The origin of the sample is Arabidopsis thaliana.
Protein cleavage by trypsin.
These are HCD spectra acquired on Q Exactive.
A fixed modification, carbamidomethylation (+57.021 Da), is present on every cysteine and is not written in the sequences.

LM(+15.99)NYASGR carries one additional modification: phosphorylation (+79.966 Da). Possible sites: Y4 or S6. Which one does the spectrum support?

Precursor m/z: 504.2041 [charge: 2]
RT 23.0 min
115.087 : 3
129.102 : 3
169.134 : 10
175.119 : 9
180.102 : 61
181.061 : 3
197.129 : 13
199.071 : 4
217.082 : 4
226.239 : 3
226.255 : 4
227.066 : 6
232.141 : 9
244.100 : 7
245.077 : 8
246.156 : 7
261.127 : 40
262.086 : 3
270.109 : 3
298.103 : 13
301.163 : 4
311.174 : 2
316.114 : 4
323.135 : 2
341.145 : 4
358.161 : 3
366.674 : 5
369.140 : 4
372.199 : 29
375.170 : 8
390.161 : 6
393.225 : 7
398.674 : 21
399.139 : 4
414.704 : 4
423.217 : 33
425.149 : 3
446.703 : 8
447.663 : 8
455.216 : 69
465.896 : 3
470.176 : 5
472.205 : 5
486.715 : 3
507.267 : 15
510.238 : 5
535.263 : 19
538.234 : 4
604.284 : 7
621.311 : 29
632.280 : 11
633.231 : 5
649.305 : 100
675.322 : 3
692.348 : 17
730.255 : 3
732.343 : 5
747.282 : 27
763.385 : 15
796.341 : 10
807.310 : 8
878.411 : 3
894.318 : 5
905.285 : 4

S6 accounts for y3 at 399.139, y4 at 470.176 and b4 at 538.234, which Y4 cannot do. The site is S6, that is, LM(+15.99)NYAS(+79.97)GR.

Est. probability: 99%
Ions assigned: {"y1": 175.12, "y2": 232.14, "y3": 399.14, "y4": 470.18, "y6": 747.28, "y7": 894.32, "y7²⁺": 447.66, "b2": 261.13, "b3": 375.17, "b4": 538.23, "y3-H3PO4": 301.16, "y4-H3PO4": 372.20, "y5-H3PO4": 535.26, "y6-H3PO4": 649.31, "y6-NH3": 730.26, "y7-H3PO4": 796.34, "y7-H3PO4²⁺": 398.67, "b2-CH4SO": 197.13, "b3-CH4SO": 311.17, "a4": 510.24, "prec-H3PO4²⁺": 455.22, "prec-CH4SO²⁺": 472.21, "int(M(+15.99)N)": 262.09, "int(M(+15.99)NY)": 425.15}
Looks chimeric with: EDAANNFAR/2 at m/z 504.23, with b2 245.08, y2 246.16, b3 316.11, y3 393.23, y4 507.27, y5 621.31, y6 692.35, y7 763.39, y8 878.41